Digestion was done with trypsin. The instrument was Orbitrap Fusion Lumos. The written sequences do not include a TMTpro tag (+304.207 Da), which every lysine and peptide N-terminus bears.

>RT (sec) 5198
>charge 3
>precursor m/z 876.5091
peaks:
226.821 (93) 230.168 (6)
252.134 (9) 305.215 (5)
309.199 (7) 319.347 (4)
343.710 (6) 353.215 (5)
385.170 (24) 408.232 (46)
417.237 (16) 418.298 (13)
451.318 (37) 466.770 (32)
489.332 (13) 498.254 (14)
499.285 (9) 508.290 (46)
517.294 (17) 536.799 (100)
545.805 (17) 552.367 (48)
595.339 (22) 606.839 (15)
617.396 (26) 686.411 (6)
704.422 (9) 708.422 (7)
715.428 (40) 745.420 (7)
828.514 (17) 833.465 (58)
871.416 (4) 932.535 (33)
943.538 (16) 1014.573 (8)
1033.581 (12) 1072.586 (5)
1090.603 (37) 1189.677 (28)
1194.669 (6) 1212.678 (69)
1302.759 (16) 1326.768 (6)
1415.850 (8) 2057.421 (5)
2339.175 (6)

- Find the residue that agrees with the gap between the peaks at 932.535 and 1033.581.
  The spacing of 101.046 matches threonine (T), whose residue mass is 101.048.

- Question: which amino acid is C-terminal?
  K (lysine).

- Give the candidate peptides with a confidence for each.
  * LAQSEVTGVLLPTADLYTK (99%)

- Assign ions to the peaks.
  305.215,intact tag
385.170,internal PTAD
418.298,b1
451.318,y1
489.332,b2
498.254,internal PTADL
499.285,y6-NH3^2
552.367,y2
606.839,y8^2
617.396,b3
686.411,b4-H2O
704.422,b4
715.428,y3
828.514,y4
833.465,b5
932.535,b6
943.538,y5
1014.573,y6
1033.581,b7
1072.586,b8-H2O
1090.603,b8
1189.677,b9
1194.669,y8-H2O
1212.678,y8
1302.759,b10
1415.850,b11

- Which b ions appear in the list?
  b1, b2, b3, b4, b5, b6, b7, b8, b9, b10 and b11.